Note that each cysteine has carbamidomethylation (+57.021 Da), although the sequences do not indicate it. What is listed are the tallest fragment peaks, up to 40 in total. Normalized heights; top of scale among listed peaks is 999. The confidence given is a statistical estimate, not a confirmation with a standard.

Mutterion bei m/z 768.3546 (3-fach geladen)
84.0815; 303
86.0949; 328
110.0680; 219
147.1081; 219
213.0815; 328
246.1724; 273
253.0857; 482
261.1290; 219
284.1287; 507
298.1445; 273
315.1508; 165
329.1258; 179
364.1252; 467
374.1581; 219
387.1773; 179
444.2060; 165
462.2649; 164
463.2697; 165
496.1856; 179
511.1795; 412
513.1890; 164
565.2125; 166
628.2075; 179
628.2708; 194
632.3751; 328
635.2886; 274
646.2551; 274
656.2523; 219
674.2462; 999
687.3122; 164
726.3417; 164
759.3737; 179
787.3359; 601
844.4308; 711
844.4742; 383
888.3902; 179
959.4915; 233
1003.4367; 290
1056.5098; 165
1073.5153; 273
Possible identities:
  HDEEYLTDNINDPDAVSEVK	strong, 90%
PTMs: none | Theoretical neutral mass: 2302.0237 Da | Precursor error: +7.9 ppm | Explained intensity: 51% | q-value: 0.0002 | Residues the ladder does not order: H1-E4, D8-I10, P13-D14, A15-V16, S17-K20
Assigned peaks:
- K-NH3 immonium, 84.0815
- L/I immonium, 86.0949
- internal-PDA, 284.1287
- b3-H2O, 364.1252
- y4, 462.2649
- b4, 511.1795
- y6, 632.3751
- a5, 646.2551
- b5, 674.2462
- b6, 787.3359
- y8, 844.4308
- b7, 888.3902
- y9, 959.4915
- y10-NH3, 1056.5098
- y10, 1073.5153

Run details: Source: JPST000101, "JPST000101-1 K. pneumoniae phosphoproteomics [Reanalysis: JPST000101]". The sample comes from Klebsiella pneumoniae. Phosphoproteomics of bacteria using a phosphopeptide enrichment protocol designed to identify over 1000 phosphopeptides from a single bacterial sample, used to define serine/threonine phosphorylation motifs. Experimental condition: extract: phosphopeptide enrichment. Digestion of the proteins employed trypsin. Analysis was carried out on TripleTOF 5600.